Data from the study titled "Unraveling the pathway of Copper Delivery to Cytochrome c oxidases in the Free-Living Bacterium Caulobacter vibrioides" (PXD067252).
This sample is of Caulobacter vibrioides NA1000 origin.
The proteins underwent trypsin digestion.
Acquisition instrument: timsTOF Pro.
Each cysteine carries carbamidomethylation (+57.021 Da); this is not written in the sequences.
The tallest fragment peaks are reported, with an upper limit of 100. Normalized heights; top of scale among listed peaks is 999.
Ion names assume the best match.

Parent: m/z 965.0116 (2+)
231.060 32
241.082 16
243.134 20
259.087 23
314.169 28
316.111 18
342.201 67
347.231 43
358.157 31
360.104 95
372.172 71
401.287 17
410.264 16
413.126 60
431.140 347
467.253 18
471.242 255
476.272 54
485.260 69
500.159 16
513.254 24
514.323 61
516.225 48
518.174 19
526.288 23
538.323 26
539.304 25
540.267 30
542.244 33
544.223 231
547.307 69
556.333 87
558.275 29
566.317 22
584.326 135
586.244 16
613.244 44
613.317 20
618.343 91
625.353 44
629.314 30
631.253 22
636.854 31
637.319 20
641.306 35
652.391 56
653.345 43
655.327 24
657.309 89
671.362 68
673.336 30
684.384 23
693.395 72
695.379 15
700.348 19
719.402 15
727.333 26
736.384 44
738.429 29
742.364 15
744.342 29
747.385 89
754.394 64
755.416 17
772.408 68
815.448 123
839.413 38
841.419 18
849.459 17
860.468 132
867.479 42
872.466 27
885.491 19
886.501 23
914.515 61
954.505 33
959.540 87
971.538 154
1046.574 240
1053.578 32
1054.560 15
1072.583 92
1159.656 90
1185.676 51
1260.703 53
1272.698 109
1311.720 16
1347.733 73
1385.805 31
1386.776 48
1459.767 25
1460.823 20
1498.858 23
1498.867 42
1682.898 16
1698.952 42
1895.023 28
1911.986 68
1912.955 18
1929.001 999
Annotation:
b2 231.060
int. EAI 314.169
int. DEA 316.111
b3 360.104
y3 401.287
b4-H2O 413.126
b4 431.140
a5 516.225
b5 544.223
y10-H2O 2+ 584.326
a6 629.314
y11 2+ 636.854
y5 652.391
b6 657.309
y12-H2O 2+ 684.384
y12 2+ 693.395
b7 744.342
y6 815.448
b8-H2O 839.413
y7 914.515
y8-NH3 954.505
y8 971.538
y9-H2O 1054.560
y9 1072.583
y10 1185.676
y11 1272.698
y12 1385.805
y13 1498.867
y15 1698.952
prec 1929.001
Best hit: DDEAILSLTGVYHNLLR
How sure: 99%
Modified residues: none
Error: +4.3 ppm
Intensity explained: 50%
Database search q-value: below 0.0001
Source protein: PKHD-type hydroxylase CC_0027 (CC_0027, Q9AC39)
Residues: 206-222
Species: Caulobacter vibrioides
Observed mass: 1928.009 Da